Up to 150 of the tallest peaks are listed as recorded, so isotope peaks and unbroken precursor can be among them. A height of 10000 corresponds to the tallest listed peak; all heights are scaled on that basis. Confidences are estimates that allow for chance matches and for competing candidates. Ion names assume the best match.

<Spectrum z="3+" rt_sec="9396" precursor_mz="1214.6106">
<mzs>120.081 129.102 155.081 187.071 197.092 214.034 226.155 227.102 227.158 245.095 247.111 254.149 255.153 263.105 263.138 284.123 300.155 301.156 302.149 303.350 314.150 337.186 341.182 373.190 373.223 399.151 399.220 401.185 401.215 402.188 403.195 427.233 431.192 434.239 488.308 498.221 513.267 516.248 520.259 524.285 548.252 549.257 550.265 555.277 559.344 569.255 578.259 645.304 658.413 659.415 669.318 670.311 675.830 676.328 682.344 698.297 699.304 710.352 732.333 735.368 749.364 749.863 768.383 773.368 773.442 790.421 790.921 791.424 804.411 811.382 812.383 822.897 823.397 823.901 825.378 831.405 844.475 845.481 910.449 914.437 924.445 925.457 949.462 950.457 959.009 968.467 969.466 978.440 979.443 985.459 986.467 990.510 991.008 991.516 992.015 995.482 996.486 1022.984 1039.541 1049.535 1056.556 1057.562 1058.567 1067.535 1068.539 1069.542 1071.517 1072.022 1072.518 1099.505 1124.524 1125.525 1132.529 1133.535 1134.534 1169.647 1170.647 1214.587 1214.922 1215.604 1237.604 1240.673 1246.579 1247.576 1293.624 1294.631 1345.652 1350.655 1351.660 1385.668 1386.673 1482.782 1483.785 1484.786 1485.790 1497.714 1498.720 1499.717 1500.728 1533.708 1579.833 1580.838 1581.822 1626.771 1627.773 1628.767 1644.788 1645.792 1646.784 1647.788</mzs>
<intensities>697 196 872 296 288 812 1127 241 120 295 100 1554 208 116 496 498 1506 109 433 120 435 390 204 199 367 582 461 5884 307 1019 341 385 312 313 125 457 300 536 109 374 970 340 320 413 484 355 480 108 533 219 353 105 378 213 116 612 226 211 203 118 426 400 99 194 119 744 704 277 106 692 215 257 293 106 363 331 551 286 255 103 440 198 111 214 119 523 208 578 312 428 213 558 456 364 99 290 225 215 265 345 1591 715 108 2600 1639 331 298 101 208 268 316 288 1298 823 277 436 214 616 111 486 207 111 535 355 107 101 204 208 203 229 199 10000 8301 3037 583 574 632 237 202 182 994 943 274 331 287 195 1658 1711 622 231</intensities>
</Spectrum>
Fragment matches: 401.185 (internal PGVM[+15.9949]), 1067.535 (b10), 1068.539 (b10 M+1), 1056.556 (y10), 254.149 (internal PGV), 300.155 (b3), 402.188 (internal PGVM[+15.9949] M+1), 1057.562 (y10 M+1), 120.081 (immonium F), 1498.720 (b14 M+1), 399.151 (internal PDAD), 1497.714 (b14), 844.475 (y8), 658.413 (y6), 968.467 (b9), 284.123 (internal PEG), 559.344 (y5), 399.220 (b4), 498.221 (internal PDADV), 1169.647 (y11), 749.364 (b14^2), 555.277 (internal PDKDV), 749.863 (b14^2 M+1), 675.830 (b13^2), 569.255 (internal PDADVA), 403.195 (internal PGVM[+15.9949] M+2), 1069.542 (b10 M+2), 431.192 (internal PEGF), 513.267 (b5), 187.071 (b2), 845.481 (y8 M+1), 1039.541 (a10), 1499.717 (b14 M+2), 659.415 (y6 M+1), 950.457 (b9-18), 1170.647 (y11 M+1), 676.328 (b13^2 M+1), 969.466 (b9 M+1), 1350.655 (b13), 255.153 (internal PGV M+1), 341.182 (internal PDK), 1351.660 (b13 M+1), 1500.728 (b14 M+3), 129.102 (y1-18), 488.308 (y4), 773.442 (y7), 1240.673 (y12), 301.156 (b3 M+1), 1058.567 (y10 M+2), 1293.624 (b12), 1294.631 (b12 M+1)
Candidates, best first:
  DAIVNPDKDVPEGFYPGVM[+15.9949]PPFALPDADVAELVK (prob. 95%)
Formula: C167H253N37O52S | Precursor mass error: +2.4 ppm | Share of listed intensity explained: 34% | Bonds covered: 17 of 33 | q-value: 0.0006 | Neutral mass: 3640.810 Da | Order taken from the database: D1-A2, P6-D9, P11-E12, Y15-F22, P25-D26, E31-K34

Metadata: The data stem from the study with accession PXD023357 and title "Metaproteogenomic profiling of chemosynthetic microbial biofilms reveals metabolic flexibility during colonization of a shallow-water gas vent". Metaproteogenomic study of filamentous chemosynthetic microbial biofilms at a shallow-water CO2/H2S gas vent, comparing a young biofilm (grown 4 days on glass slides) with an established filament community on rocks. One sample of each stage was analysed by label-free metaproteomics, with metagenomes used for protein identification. Recorded for this sample: organism: microbial mat metagenome (Epsilon- and Gammaproteobacteria); material: filamentous microbial biofilm; setting: shallow-water marine gas vent, about 3 m depth; extract: total protein, Laemmli buffer and urea, in-gel trypsin digest; method: label-free nanoLC-MS/MS, C18, Q Exactive HF, data-dependent acquisition. Cleavage enzyme: trypsin.